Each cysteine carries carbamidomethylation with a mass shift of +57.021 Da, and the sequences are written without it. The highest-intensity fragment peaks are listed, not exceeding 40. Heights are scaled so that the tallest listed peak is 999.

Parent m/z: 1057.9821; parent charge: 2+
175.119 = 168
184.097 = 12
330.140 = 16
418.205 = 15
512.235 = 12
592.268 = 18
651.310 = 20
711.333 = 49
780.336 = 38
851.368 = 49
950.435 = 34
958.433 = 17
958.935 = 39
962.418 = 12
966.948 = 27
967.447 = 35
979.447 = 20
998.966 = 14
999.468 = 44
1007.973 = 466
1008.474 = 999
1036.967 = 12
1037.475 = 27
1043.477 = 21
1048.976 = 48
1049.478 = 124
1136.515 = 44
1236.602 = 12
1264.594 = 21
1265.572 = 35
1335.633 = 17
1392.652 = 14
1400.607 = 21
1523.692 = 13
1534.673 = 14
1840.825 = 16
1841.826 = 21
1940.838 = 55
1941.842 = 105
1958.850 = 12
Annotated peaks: 175.12 y1, 592.27 y5, 979.45 y9, 1136.52 b10, 1523.69 b14, 1940.84 b18, 962.42 y9-NH3, 851.37 b8-NH3, 1048.98 precursor-H2O^2+, 1049.48 precursor-NH3^2+, 1941.84 b18 M+1
Leading candidate: SDPLKDDPHMSSNVTSNDR
P(correct): 60%

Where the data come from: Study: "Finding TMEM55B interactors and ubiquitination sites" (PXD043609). The biological source of the sample is Homo sapiens. Recorded for this sample: strain: U2OS; material: cells; genotype: overexpression of TMEM55B-GFP; extract: GFP immunoprecipitation, gel bands. Proteolysis was carried out with trypsin. Spectra from Orbitrap Fusion Lumos, fragmentation method HCD.